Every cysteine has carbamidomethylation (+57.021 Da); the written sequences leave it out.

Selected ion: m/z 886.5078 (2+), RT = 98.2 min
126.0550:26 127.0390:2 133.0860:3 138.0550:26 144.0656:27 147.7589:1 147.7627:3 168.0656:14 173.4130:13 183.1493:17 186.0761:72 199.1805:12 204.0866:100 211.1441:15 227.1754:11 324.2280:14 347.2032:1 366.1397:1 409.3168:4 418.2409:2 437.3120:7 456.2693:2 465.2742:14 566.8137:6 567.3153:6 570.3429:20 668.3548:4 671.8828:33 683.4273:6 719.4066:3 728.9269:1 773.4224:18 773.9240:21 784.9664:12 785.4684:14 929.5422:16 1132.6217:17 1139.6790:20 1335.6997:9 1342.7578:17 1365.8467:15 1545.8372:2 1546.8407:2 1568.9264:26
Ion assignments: 347.2032 y(3)+; 418.2409 y(4)+; 1335.6997 y(9)+; 668.3548 y(9)++; 1545.8372 y(11)+; 773.4224 y(11)++; 227.1754 b(2)+; 324.2280 b(3)+; 437.3120 b(4)+; 199.1805 a(2)+; 409.3168 a(4)+; 773.9240 y(11)++ isotope; 1546.8407 y(11)+ isotope
Peptide matches:
1. LLPLPLT(hexnac)T(hexnac)VATAR (0.35)
2. none of these (0.65)
Measured neutral mass: 1771.001 Da

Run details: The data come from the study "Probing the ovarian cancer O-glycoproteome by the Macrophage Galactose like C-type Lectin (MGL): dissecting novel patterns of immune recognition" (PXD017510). The sample derives from Homo sapiens. Sample details: strain: OVCAR-3; material: secretome (conditioned culture medium); genotype: COSMC knockout (SimpleCell); medium: RPMI 1640 with 10% fetal calf serum; health: ovarian cancer; extract: VVA lectin weak affinity chromatography Tn-glycopeptide enrichment. The digest was prepared with trypsin. How were the spectra acquired? On Orbitrap Fusion, using HCD.